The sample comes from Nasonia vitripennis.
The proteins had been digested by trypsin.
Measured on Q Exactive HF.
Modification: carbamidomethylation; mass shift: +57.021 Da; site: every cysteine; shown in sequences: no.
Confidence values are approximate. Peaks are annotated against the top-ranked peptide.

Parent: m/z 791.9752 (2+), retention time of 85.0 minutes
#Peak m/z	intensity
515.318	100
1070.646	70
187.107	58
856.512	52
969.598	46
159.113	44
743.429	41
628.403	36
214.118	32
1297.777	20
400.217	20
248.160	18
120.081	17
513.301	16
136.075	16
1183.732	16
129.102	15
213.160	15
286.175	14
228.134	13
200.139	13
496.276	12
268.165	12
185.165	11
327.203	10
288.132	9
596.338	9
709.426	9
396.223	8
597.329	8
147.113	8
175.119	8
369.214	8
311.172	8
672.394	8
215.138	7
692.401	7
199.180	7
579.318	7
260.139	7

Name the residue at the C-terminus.
K, lysine.

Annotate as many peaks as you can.
147.11 (y(1)) | 248.16 (y(2)) | 515.32 (y(5)) | 628.40 (y(6)) | 743.43 (y(7)) | 856.51 (y(8)) | 969.60 (y(9)) | 1070.65 (y(10)) | 1183.73 (y(11)) | 1297.78 (y(12)) | 187.11 (b(2)) | 286.18 (b(3)) | 400.22 (b(4)) | 513.30 (b(5)) | 129.10 (y(1)-H2O) | 268.17 (b(3)-H2O) | 496.28 (b(5)-NH3) | 596.34 (b(6)-H2O) | 597.33 (b(6)-NH3) | 709.43 (b(7)-H2O) | 159.11 (a(2)) | 200.14 (int. NL-CO) | 214.12 (int. VN) | 215.14 (int. LT) | 228.13 (int. NL) | 327.20 (int. VNL) | 369.21 (int. PGIT)

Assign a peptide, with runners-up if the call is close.
SVVNLTLIDLPGITK
Certainty: 99%

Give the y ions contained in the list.
y1, y2, y5, y6, y7, y8, y9, y10, y11 and y12.

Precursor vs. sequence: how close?
theoretical_mz=791.9744; error=+1.1 ppm.